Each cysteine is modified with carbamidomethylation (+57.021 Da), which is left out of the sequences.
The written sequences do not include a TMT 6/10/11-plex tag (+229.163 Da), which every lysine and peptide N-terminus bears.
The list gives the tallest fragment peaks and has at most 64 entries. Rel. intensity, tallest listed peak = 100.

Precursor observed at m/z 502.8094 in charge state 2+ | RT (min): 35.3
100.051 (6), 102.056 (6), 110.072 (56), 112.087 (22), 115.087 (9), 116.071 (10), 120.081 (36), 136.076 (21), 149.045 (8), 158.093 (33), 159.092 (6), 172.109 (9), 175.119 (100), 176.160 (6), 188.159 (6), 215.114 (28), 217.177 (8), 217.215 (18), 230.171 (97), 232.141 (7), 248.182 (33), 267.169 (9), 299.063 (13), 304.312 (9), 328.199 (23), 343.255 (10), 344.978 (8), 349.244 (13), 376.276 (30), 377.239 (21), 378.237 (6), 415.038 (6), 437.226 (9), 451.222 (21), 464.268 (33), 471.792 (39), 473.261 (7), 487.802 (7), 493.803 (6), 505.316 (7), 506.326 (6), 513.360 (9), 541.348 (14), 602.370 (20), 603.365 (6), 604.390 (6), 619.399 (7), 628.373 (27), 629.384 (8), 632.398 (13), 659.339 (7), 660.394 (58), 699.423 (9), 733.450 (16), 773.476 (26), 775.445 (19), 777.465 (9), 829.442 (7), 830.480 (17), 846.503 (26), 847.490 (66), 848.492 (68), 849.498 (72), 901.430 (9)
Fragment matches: 175.12 is y1 +R; 232.14 is y2 +G; 541.35 is y5 +PVL; 628.37 is y6 +S; 377.24 is b1 +F; 464.27 is b2 +S; 660.39 is b4 +PV; 773.48 is b5 +L; 158.09 is y1-NH3; 215.11 is y2-NH3; 328.20 is y3-NH3; 349.24 is a1; 632.40 is a4; 493.80 is prec-H2O++; 112.09 is Imm-R-NH3; 120.08 is Imm-F; 230.17 is tag ion
Best hit: FSPVLGR (95%)
Calculated monoisotopic mass: 1003.6018 Da | Error: +2.5 ppm | From protein: Aladin WD repeat nucleoporin (Aaas, A0ABK0LBY3) | Protein positions: 512-518 | Protein's organism: Rattus norvegicus

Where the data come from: The sample derives from Rattus norvegicus. Sample details: material: adenohypophysis; multiplexed conditions: negative control and GnRH (gonadorelin) treated. enzyme=trypsin. The instrument was Q Exactive HF, and the fragmentation method was HCD.